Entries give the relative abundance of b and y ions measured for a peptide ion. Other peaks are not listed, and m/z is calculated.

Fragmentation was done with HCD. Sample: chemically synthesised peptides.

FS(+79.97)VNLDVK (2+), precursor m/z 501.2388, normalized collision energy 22
* 147.113, 150 "y1"
* 246.181, 999 "y2"
* 315.074, 180 "b2"
* 361.208, 90 "y3"
* 414.142, 20 "b3"
* 474.292, 80 "y4"
* 528.185, 30 "b4"
* 588.335, 330 "y5"
* 687.404, 310 "y6"
* 756.296, 200 "b6"
* 854.402, 210 "y7"

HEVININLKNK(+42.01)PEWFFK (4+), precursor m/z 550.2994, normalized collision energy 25
* 147.113, 80 "y1"
* 240.134, 30 "b4^2"
* 267.109, 40 "b2"
* 294.181, 70 "y2"
* 297.156, 30 "b5^2"
* 353.698, 200 "b6^2"
* 366.177, 160 "b3"
* 427.216, 230 "y6^2"
* 441.250, 130 "y3"
* 449.258, 120 "b11^3"
* 479.261, 390 "b4"
* 588.330, 170 "b10^2"
* 593.304, 919 "b5"
* 627.329, 240 "y4"
* 633.338, 230 "y9^2"
* 673.383, 170 "b11^2"
* 689.880, 480 "y10^2"
* 706.388, 559 "b6"
* 746.901, 999 "y11^2"
* 756.372, 100 "y5"
* 786.431, 30 "b13^2"
* 803.443, 230 "y12^2"
* 820.431, 40 "b7"
* 853.424, 460 "y6"
* 860.464, 80 "y13^2"
* 1137.573, 40 "y8"
* 1265.668, 20 "y9"

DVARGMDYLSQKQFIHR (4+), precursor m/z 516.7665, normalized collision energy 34
* 156.593, 21 "y2^2"
* 175.119, 541 "y1"
* 215.103, 187 "b2"
* 286.140, 21 "b3"
* 286.669, 10 "y4^2"
* 312.178, 343 "y2"
* 315.655, 10 "b6^2"
* 348.530, 52 "y8^3"
* 350.698, 21 "y5^2"
* 373.169, 10 "b7^2"
* 386.224, 42 "y9^3"
* 414.746, 208 "y6^2"
* 425.262, 208 "y3"
* 440.579, 73 "y10^3"
* 442.241, 31 "b4"
* 454.700, 21 "b8^2"
* 478.775, 83 "y7^2"
* 499.262, 62 "b5"
* 522.291, 937 "y8^2"
* 572.330, 375 "y4"
* 578.833, 364 "y9^2"
* 593.642, 21 "y14^3"
* 617.321, 999 "y15^3"
* 630.303, 104 "b6"
* 650.344, 104 "y16^3"
* 682.835, 42 "b12^2"
* 700.389, 406 "y5"
* 717.878, 104 "y11^2"
* 745.330, 562 "b7"
* 746.864, 42 "b13^2"
* 811.909, 21 "y13^2"
* 820.398, 21 "b14^2"
* 828.484, 187 "y6"
* 908.393, 229 "b8"
* 956.542, 31 "y7"
* 1043.574, 42 "y8"

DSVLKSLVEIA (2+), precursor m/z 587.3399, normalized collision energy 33
* 203.066, 150 "b2"
* 203.139, 819 "y2"
* 302.135, 270 "b3"
* 332.182, 50 "y3"
* 372.219, 20 "b7^2"
* 415.219, 210 "b4"
* 421.753, 40 "b8^2"
* 431.250, 10 "y4"
* 486.274, 70 "b9^2"
* 543.314, 100 "b5"
* 544.334, 10 "y5"
* 630.346, 100 "b6"
* 743.430, 310 "b7"
* 759.461, 70 "y7"
* 842.498, 380 "b8"
* 971.541, 999 "b9"

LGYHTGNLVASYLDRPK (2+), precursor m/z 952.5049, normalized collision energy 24
* 244.166, 150 "y2"
* 400.267, 500 "y3"
* 471.235, 300 "b4"
* 515.294, 150 "y4"
* 572.283, 250 "b5"
* 628.378, 150 "y5"
* 629.304, 150 "b6"
* 743.347, 200 "b7"
* 785.920, 999 "y14^2"
* 791.441, 150 "y6"
* 830.926, 599 "b15^2"
* 856.431, 250 "b8"
* 867.452, 350 "y15^2"
* 878.473, 250 "y7"
* 949.510, 649 "y8"
* 955.500, 450 "b9"
* 1026.537, 300 "b10"
* 1048.579, 400 "y9"
* 1161.663, 200 "y10"
* 1332.727, 450 "y12"
* 1433.775, 500 "y13"
* 1504.743, 599 "b14"

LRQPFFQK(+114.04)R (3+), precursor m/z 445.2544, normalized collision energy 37
* 175.119, 240 "y1"
* 199.629, 60 "b3^2"
* 248.156, 20 "b4^2"
* 270.192, 270 "b2"
* 398.251, 999 "b3"
* 417.257, 180 "y2"
* 495.304, 20 "b4"
* 545.315, 330 "y3"
* 642.372, 220 "b5"
* 692.384, 460 "y4"
* 789.441, 40 "b6"
* 839.452, 60 "y5"
* 917.499, 30 "b7"

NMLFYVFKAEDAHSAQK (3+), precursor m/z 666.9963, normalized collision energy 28
* 147.113, 40 "y1"
* 246.091, 430 "b2"
* 275.171, 40 "y2"
* 321.172, 40 "y6^2"
* 346.208, 40 "y3"
* 359.175, 360 "b3"
* 433.241, 90 "y4"
* 478.725, 20 "y9^2"
* 506.243, 40 "b4"
* 542.773, 60 "y10^2"
* 570.299, 50 "y5"
* 616.307, 200 "y11^2"
* 622.313, 10 "b10^2"
* 641.337, 100 "y6"
* 665.841, 200 "y12^2"
* 747.373, 500 "y13^2"
* 756.363, 70 "y7"
* 768.375, 10 "b6"
* 820.907, 939 "y14^2"
* 827.390, 10 "b14^2"
* 877.449, 999 "y15^2"
* 885.406, 90 "y8"
* 942.969, 60 "y16^2"
* 956.443, 210 "y9"
* 1084.538, 70 "y10"
* 1231.607, 80 "y11"
* 1330.675, 20 "y12"

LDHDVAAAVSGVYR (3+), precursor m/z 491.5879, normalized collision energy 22
* 175.119, 10 "y1"
* 291.156, 180 "y5^2"
* 338.182, 70 "y2"
* 340.690, 110 "y6^2"
* 361.677, 50 "b7^2"
* 376.208, 10 "y7^2"
* 397.196, 220 "b8^2"
* 411.727, 10 "y8^2"
* 437.251, 80 "y3"
* 446.730, 120 "b9^2"
* 490.246, 120 "b10^2"
* 494.272, 470 "y4"
* 580.273, 30 "b5"
* 581.304, 999 "y5"
* 651.310, 60 "b6"
* 722.347, 180 "b7"
* 751.410, 40 "y7"
* 793.384, 559 "b8"
* 892.452, 80 "b9"

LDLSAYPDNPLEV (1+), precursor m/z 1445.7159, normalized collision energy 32
* 229.118, 350 "b2"
* 247.129, 130 "y2"
* 342.202, 140 "b3"
* 360.213, 70 "y3"
* 429.234, 80 "b4"
* 457.266, 999 "y4"
* 500.271, 210 "b5"
* 571.309, 140 "y5"
* 663.335, 150 "b6"
* 783.388, 659 "y7"
* 946.452, 200 "y8"
* 989.457, 40 "b9"

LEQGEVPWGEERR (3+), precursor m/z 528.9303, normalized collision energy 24
* 243.134, 240 "b2"
* 331.220, 10 "y2"
* 371.193, 40 "b3"
* 465.233, 170 "y7^2"
* 514.767, 90 "y8^2"
* 579.289, 40 "y9^2"
* 607.799, 490 "y10^2"
* 671.829, 999 "y11^2"
* 736.350, 230 "y12^2"

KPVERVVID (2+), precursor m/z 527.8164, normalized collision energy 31
* 134.045, 40 "y1"
* 226.155, 80 "b2"
* 247.129, 130 "y2"
* 325.223, 30 "b3"
* 355.221, 20 "b6^2"
* 404.756, 240 "b7^2"
* 461.298, 400 "b8^2"
* 463.769, 400 "y8^2"
* 601.367, 30 "y5"
* 709.436, 20 "b6"
* 730.409, 110 "y6"
* 808.504, 70 "b7"
* 829.478, 240 "y7"
* 921.588, 10 "b8"
* 926.531, 999 "y8"

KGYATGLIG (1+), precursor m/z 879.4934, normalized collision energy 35
* 186.124, 110 "b2"
* 189.123, 100 "y2"
* 349.187, 310 "b3"
* 420.224, 719 "b4"
* 460.277, 30 "y5"
* 521.272, 320 "b5"
* 578.293, 280 "b6"
* 691.377, 999 "b7"
* 804.461, 390 "b8"

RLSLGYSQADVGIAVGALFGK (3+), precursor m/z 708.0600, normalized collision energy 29
* 147.113, 121 "y1"
* 204.134, 151 "y2"
* 345.700, 71 "b6^2"
* 351.203, 262 "y3"
* 389.216, 91 "b7^2"
* 453.246, 141 "b8^2"
* 464.287, 141 "y4"
* 470.309, 111 "b4"
* 488.764, 91 "b9^2"
* 527.330, 71 "b5"
* 546.278, 293 "b10^2"
* 592.345, 646 "y6"
* 595.812, 91 "b11^2"
* 624.323, 232 "b12^2"
* 690.393, 444 "b6"
* 691.414, 656 "y7"
* 716.383, 141 "b14^2"
* 716.893, 101 "y15^2"
* 762.451, 908 "y8"
* 777.425, 151 "b7"
* 794.428, 61 "b16^2"
* 875.535, 242 "y9"
* 905.484, 272 "b8"
* 932.556, 999 "y10"
* 976.521, 202 "b9"
* 1031.625, 131 "y11"
* 1091.548, 616 "b10"
* 1146.652, 232 "y12"
* 1190.616, 101 "b11"
* 1247.638, 596 "b12"